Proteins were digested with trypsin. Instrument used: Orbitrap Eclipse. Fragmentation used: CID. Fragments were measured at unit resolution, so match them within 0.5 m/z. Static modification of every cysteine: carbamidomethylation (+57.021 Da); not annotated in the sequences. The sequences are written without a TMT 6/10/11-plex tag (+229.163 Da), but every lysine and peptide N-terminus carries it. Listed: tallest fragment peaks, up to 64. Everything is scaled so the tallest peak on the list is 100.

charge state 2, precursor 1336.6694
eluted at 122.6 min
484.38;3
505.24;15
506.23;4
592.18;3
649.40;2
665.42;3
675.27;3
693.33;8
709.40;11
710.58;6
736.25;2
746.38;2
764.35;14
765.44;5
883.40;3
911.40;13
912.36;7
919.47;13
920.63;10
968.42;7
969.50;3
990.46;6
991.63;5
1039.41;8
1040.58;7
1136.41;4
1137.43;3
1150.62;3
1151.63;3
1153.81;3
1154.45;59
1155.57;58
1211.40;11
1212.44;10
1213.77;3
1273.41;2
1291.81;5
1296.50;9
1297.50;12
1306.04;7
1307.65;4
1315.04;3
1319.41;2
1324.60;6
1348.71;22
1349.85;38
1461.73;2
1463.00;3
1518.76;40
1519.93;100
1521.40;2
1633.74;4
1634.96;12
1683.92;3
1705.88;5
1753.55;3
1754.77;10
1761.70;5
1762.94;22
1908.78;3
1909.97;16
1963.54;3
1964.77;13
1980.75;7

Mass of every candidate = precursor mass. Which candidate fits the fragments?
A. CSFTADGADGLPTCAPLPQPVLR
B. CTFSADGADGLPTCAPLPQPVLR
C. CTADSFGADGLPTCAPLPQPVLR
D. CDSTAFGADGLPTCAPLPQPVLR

Chosen: D (CDSTAFGADGLPTCAPLPQPVLR). b and y ions matched: 19 for A, 19 for B, 21 for C and 24 for D.

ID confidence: 99%
Interpreted peaks: 484.38 y4+; 505.24 b2+; 506.23 b2+ 13C; 592.18 b3+; 665.42 a4+; 675.27 b4-H2O+; 693.33 b4+; 709.40 y6+; 710.58 y6+ 13C; 736.25 a5+; 746.38 b5-H2O+; 764.35 b5+; 765.44 b5+ 13C; 883.40 a6+; 911.40 b6+; 912.36 b6+ 13C; 919.47 y8+; 920.63 y8+ 13C; 968.42 b7+; 969.50 b7+ 13C; 1039.41 b8+; 1040.58 b8+ 13C; 1136.41 b9-H2O+; 1150.62 y10+; 1151.63 y10+ 13C; 1154.45 b9+; 1211.40 b10+; 1296.50 a11+; 1324.60 b11+; 1348.71 y12+; 1461.73 y13+; 1518.76 y14+; 1633.74 y15+